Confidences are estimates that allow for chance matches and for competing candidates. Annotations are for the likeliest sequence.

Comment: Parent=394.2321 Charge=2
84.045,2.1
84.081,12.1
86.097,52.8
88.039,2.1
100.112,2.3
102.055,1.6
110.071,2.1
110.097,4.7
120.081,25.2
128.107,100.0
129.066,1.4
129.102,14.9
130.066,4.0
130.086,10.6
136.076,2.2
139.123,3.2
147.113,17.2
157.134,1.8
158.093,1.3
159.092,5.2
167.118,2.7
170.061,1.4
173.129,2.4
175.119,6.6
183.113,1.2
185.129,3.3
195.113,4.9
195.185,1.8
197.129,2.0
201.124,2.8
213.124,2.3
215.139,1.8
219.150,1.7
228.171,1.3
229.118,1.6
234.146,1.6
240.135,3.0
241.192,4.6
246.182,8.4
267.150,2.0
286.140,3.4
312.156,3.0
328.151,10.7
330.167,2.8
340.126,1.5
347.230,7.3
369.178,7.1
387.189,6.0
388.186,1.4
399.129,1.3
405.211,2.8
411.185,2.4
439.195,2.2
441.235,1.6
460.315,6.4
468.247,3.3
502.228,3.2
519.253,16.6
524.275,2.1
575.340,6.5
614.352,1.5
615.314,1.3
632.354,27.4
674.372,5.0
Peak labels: y_1 147.11, y_2 246.18, y_3 347.23, y_4 460.32, y_5 575.34, b_2 213.12, b_3 328.15, b_4 441.24, y_1-H2O 129.10, y_1-NH3 130.09, y_2-H2O 228.17, y_6-H2O 614.35, b_2-H2O 195.11, b_5-H2O 524.28, a_1 128.11, a_2 185.13, int TV-CO 173.13, int TV-H2O 183.11, int LT-H2O 197.13, int TV 201.12, int LT 215.14, int DL 229.12, int GDL 286.14, int DLT-H2O 312.16, int DLT 330.17, int GDLT 387.19, imm. K-NH3 84.08, imm. L/I 86.10, imm. D 88.04
ID: (ac)-LGDLTVK
Certainty: strong, 85%
PTMs: acetylation on the N-terminus; Formula: C35H62N8O12; Precursor mass error: +1.2 ppm; Share of listed intensity explained: 65%; Bond coverage: 5 of 6; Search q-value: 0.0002; Protein match: Proteasome subunit alpha type (732922, Q1HQ44); Position in protein: 182-188; Organism: Bombyx mori; Precursor neutral mass: 786.450 Da

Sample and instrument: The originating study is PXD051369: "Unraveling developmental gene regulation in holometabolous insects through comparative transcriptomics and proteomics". Sample: Bombyx mori. Recorded for this sample: material: whole animal; time: pupa, day 3 post-pupation; stage: pupa. The enzyme used for digestion was trypsin. MS instrument: Orbitrap Exploris 480 | fragmentation: HCD.